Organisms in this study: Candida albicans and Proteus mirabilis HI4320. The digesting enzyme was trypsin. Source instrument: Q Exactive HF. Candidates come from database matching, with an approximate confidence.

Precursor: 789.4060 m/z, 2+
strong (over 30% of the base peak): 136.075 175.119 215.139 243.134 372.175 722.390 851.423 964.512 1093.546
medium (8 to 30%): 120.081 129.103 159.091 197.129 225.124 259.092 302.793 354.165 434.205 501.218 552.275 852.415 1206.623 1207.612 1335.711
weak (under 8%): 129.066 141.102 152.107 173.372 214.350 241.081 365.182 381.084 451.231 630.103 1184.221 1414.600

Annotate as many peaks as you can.
| m/z | ion |
|---|---|
| 120.08 | imm(F) |
| 175.12 | y1 |
| 215.14 | a2 |
| 225.12 | b2-18 |
| 241.08 | int. EE-18 |
| 243.13 | b2 |
| 259.09 | int. EE |
| 354.17 | b3-18 |
| 372.18 | b3 |
| 434.21 | y3-17 |
| 451.23 | y3 |
| 501.22 | int. EELE |
| 552.28 | y4 |
| 722.39 | y6 |
| 851.42 | y7 |
| 964.51 | y8 |
| 1093.55 | y9 |
| 1206.62 | y10 |

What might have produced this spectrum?
- LEELEIEGLTFER, confident

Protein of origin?
Guanosine-5'-triphosphate,3'-diphosphate pyrophosphatase (gppA, B4F1V2, Proteus mirabilis), residues 249 to 261.

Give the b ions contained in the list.
b2 and b3.